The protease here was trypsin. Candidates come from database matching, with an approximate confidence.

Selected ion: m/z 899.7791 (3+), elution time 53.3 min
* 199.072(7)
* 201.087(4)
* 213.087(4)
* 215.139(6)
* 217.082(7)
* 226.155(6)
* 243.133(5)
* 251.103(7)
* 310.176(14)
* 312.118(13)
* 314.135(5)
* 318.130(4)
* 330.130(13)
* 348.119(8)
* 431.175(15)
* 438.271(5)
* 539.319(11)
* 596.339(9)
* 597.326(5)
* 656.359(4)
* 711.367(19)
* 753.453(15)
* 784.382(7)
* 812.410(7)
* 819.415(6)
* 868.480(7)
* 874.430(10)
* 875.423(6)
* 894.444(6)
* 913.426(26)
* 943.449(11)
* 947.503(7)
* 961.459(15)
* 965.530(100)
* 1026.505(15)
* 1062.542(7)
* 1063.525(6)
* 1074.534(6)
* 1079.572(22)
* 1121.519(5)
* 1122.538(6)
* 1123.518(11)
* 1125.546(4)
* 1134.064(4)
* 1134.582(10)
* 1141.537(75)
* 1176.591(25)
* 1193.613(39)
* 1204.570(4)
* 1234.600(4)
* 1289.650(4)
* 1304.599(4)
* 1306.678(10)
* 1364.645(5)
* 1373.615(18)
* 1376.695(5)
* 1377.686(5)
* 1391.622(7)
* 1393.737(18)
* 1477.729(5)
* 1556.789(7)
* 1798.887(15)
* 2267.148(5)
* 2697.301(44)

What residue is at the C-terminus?
K = lysine.

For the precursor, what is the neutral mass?
2696.315 Da = 3 × (m/z − 1.00728).

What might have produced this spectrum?
1. [+42.0106]-ASETPKQEIDYSLNNPDTLTKYK | 99%

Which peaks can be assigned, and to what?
{"199.072": "SE-H2O internal", "201.087": "b2", "213.087": "PD internal", "215.139": "TL internal", "217.082": "SE internal", "226.155": "PK internal", "243.133": "EI internal", "251.103": "YS internal", "310.176": "y2", "312.118": "b3-H2O", "314.135": "PDT internal", "318.130": "SET internal", "330.130": "b3", "431.175": "b4", "438.271": "y3", "539.319": "y4", "596.339": "PKQEI internal", "656.359": "PDTLTK internal", "711.367": "PKQEID internal", "753.453": "y6", "784.382": "b7", "868.480": "y7", "913.426": "b8", "965.530": "y8", "1026.505": "b9", "1062.542": "y9-NH3", "1079.572": "y9", "1121.519": "b20-H2O^2+", "1123.518": "b10-H2O", "1134.064": "y19^2+", "1141.537": "b10", "1176.591": "y10-NH3", "1193.613": "y10", "1304.599": "b11", "1373.615": "b12-H2O", "1376.695": "y12-NH3", "1391.622": "b12", "1393.737": "y12", "1556.789": "y13", "2267.148": "y19"}

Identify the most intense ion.
m/z 965.530 is y8: the last 8 residues (PDTLTKYK), charge 1+.

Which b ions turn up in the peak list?
b2, b3, b4, b7, b8, b9, b10, b11 and b12.

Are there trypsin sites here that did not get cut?
2 missed: after K6 and K21.

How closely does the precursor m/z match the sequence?
The m/z calculates to 899.7800, so the error is -1.0 ppm.